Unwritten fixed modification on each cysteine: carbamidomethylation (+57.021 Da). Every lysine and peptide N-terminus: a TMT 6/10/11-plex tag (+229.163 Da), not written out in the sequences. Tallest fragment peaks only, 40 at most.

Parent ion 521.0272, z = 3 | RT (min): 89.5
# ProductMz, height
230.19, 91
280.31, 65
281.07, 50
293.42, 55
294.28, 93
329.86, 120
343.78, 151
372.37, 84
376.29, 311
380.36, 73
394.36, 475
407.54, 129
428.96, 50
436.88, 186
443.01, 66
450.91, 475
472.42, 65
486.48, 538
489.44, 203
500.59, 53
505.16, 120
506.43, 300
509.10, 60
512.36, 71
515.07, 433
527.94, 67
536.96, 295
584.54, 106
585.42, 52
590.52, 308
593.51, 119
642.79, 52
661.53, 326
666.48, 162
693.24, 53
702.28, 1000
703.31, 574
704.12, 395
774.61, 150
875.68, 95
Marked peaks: 294.28 (b1^2+), 343.78 (b2^2+), 376.29 (y1), 394.36 (b3^2+), 450.91 (b4^2+), 472.42 (y2-17), 486.48 (b5^2+), 489.44 (y2), 515.07 (parent-18^3+), 527.94 (b6-18^2+), 536.96 (b6^2+), 584.54 (b7-18^2+), 590.52 (y3), 593.51 (b7^2+), 661.53 (y4), 774.61 (y5), 875.68 (y6)
Candidates:
* KVTLATLK, 99%
Calculated mass: 1560.0583 Da
Mass error: +0.9 ppm
Bond coverage: 7 of 7
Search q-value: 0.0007
Precursor neutral mass: 1560.060 Da
Peptide ends: one end was not made by the enzyme

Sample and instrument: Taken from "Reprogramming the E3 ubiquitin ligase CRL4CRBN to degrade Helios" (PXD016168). The sample was sourced from Homo sapiens. Recorded for this sample: run type: fraction series; strain: Jurkat; material: cells; health: T-cell acute lymphoblastic leukemia cell line; time: 4 hours; tmt channels: vehicle (DMSO) x3, ALV1 1 µM, ALV2 1 µM; fraction: 18. Protease: trypsin. Spectra were recorded on Orbitrap Fusion Lumos using CID fragmentation. Low-resolution MS/MS; allow 0.5 m/z on fragment masses.